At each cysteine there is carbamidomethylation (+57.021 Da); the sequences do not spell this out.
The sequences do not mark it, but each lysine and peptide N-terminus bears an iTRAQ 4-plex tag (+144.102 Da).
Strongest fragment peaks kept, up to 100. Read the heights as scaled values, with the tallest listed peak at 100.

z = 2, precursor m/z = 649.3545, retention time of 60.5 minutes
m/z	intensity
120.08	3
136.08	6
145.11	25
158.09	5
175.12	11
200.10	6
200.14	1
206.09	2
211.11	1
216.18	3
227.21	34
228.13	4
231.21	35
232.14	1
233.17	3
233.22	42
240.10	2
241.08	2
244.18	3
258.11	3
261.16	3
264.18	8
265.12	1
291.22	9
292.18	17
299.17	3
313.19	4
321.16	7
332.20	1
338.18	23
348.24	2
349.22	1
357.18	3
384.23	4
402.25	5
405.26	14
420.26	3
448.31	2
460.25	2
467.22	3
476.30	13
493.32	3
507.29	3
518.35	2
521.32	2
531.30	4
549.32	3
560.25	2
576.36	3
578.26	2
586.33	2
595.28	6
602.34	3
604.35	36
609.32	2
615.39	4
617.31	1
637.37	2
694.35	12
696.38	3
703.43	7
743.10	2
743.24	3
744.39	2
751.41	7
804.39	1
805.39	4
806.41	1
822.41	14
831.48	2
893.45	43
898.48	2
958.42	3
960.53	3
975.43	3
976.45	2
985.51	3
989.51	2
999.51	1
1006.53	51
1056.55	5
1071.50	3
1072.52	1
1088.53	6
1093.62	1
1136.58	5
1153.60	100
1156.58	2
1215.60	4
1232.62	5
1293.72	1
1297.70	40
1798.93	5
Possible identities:
1) FLAQVQEYR [0.99]
Modifications: only the fixed ones
Theoretical neutral mass: 1296.6948 Da
Mass error: -0.3 ppm
Matched intensity: 44%
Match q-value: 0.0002
Protein: ATP synthase gamma chain (atpG, Q5F4Z1)
Organism: Neisseria gonorrhoeae
Neutral mass: 1296.694 Da
Stretches of unproven order: none
Peaks accounted for: 120.08 [F immonium]; 136.08 [Y immonium]; 145.11 [whole tag]; 158.09 [y1-NH3]; 175.12 [y1]; 264.18 [a1]; 292.18 [b1]; 299.17 [int(AQV)]; 313.19 [int(LAQ)]; 321.16 [y2-NH3]; 338.18 [y2]; 357.18 [int(VQE)]; 405.26 [b2]; 448.31 [a3]; 467.22 [y3]; 476.30 [b3]; 578.26 [y4-NH3]; 595.28 [y4]; 694.35 [y5]; 703.43 [b5]; 805.39 [y6-NH3]; 822.41 [y6]; 831.48 [b6]; 893.45 [y7]; 960.53 [b7]; 989.51 [y8-NH3]; 1006.53 [y8]; 1297.70 [p]

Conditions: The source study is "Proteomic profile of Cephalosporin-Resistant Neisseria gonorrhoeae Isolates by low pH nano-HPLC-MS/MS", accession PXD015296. The material is from Neisseria gonorrhoeae. The study compares the whole-cell proteomes of three extended-spectrum cephalosporin-resistant Neisseria gonorrhoeae clinical isolates with the susceptible reference strain ATCC 49226 to explore resistance mechanisms. All four strains were labelled with iTRAQ 4plex, mixed, and fractionated by high-pH reversed-phase chromatography before low-pH nano-LC-MS/MS. Sample conditions: material: cells; medium: GC agar; time: 20 h growth; extract: whole-cell lysate, tryptic peptides; itraq channels: reference strain ATCC 49226 (114) and three cephalosporin-resistant clinical isolates (115, 116, 117). The digest was prepared with trypsin. Run on Q Exactive.